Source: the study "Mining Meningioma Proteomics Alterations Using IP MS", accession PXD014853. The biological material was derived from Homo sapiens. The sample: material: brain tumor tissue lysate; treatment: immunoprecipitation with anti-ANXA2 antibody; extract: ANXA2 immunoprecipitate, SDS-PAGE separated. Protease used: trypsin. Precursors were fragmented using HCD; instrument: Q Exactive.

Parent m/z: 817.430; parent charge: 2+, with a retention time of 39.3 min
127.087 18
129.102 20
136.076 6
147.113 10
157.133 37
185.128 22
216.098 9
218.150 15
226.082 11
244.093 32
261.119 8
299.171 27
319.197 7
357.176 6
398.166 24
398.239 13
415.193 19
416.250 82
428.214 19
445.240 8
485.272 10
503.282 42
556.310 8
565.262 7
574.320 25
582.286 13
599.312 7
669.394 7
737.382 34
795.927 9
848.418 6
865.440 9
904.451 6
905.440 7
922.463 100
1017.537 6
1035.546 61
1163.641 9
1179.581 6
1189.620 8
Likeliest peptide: AINEK[Carbamyl]LGQYASPTAK, 90%
Chemical formula: C71H116N20O24 | Share of listed intensity explained: 88% | Bond coverage: 13 of 14 | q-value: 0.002 | Residues the ladder does not order: A1-I2
Interpreted peaks: {"129.102": "y1-H2O+", "136.076": "Y immonium", "147.113": "y1+", "157.133": "a2+", "185.128": "b2+", "216.098": "NE-CO internal", "218.150": "y2+", "226.082": "NE-H2O internal", "244.093": "NE internal", "299.171": "b3+", "319.197": "y3+", "357.176": "INE internal", "398.239": "y4-H2O+", "415.193": "NEK[Carbamyl] internal", "416.250": "y4+", "428.214": "b4+", "485.272": "y5-H2O+", "503.282": "y5+", "556.310": "y6-H2O+", "574.320": "y6+", "582.286": "b5-NH3+", "599.312": "b5+", "737.382": "y7+", "848.418": "y8-NH3+", "865.440": "y8+", "904.451": "y9-H2O+", "905.440": "y9-NH3+", "922.463": "y9+", "1017.537": "y10-H2O+", "1035.546": "y10+", "1189.620": "y11-NH3+"}